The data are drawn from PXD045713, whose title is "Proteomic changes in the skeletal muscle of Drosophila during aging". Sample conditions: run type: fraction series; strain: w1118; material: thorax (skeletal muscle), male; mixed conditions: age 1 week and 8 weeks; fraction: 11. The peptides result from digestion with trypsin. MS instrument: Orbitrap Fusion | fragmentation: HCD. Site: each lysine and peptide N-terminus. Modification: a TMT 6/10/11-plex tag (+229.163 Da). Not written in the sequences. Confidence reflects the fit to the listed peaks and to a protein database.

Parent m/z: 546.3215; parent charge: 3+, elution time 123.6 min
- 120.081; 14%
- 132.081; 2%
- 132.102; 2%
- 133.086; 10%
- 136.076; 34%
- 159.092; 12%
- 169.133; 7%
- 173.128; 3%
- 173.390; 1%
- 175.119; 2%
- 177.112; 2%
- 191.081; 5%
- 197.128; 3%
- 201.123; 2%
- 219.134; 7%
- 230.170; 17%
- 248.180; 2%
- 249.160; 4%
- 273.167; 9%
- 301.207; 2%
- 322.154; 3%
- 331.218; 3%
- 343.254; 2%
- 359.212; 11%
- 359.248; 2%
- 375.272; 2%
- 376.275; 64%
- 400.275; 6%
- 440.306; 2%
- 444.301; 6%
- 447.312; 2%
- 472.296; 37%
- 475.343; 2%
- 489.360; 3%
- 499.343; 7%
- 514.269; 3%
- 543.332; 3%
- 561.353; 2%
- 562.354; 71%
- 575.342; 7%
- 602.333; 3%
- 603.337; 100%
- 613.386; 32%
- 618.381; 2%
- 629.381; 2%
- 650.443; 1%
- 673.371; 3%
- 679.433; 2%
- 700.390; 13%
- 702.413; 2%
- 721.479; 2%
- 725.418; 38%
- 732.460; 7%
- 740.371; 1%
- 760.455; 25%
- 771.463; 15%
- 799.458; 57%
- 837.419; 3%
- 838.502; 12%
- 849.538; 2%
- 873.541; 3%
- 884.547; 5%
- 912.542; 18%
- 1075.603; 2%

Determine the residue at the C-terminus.
That is lysine (K).

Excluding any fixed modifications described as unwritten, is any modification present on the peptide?
The answer is no.

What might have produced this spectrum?
ELMPVLYWK
Confidence in the match: 99%

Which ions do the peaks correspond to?
376.275: y1 | 562.354: y2 | 725.418: y3 | 838.502: y4 | 359.212: b1 | 472.296: b2 | 603.337: b3 | 700.390: b4 | 799.458: b5 | 912.542: b6 | 1075.603: b7 | 359.248: y1-17 | 273.167: y2-17^2 | 331.218: a1 | 444.301: a2 | 575.342: a3 | 771.463: a5 | 884.547: a6 | 169.133: int. PV-28 | 197.128: int. PV | 136.076: immonium Y | 159.092: immonium W | 230.170: cleaved tag

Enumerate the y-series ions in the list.
y1, y2, y3 and y4.

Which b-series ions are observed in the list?
b1, b2, b3, b4, b5, b6 and b7.

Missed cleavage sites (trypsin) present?
Missed sites: 0.

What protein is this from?
Sulfide:quinone oxidoreductase, mitochondrial (Sqor, Q9VZF6), residues 423 to 431.